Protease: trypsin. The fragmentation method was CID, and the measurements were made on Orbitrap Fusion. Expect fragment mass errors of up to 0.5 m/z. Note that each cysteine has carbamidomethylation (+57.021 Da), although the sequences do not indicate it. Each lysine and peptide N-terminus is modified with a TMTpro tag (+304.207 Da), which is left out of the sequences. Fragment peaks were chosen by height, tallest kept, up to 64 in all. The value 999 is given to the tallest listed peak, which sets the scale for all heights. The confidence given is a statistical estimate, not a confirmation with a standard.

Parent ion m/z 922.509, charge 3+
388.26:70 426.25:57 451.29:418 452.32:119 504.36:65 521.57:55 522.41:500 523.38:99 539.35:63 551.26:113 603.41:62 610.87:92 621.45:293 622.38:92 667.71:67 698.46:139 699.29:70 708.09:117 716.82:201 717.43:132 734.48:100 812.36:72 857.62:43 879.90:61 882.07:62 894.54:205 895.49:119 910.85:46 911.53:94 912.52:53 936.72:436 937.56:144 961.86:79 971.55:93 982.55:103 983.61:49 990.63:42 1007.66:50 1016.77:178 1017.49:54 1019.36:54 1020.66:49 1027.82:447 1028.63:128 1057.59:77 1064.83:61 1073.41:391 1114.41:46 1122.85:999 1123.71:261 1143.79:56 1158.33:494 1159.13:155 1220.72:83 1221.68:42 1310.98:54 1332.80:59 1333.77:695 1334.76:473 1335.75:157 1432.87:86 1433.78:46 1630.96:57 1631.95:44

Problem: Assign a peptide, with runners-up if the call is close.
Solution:
* FVFPFDYLPAEQLCIVAK (0.99)

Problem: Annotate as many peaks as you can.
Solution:
451.29 → y1
522.41 → y2
551.26 → b2
603.41 → y3-H2O
610.87 → b7 2+
621.45 → y3
622.38 → y3 M+1
698.46 → b3
699.29 → b3 M+1
708.09 → y10-H2O 2+
716.82 → y10 2+
734.48 → y4
879.90 → b12 2+
894.54 → y5
895.49 → y5 M+1
936.72 → b13 2+
990.63 → y6-NH3
1007.66 → y6
1016.77 → b14 2+
1057.59 → b6
1073.41 → b15 2+
1122.85 → b16 2+
1158.33 → b17 2+
1220.72 → b7
1221.68 → b7 M+1
1333.77 → b8
1334.76 → b8 M+1
1432.87 → y10
1433.78 → y10 M+1
1630.96 → b11
1631.95 → b11 M+1

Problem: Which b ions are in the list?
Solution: b2, b3, b6, b7, b8, b11, b12, b13, b14, b15, b16 and b17.

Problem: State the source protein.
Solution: Myoferlin (MYOF, Q9NZM1), residues 1848 to 1865.

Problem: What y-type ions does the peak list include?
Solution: y1, y2, y3, y4, y5, y6 and y10.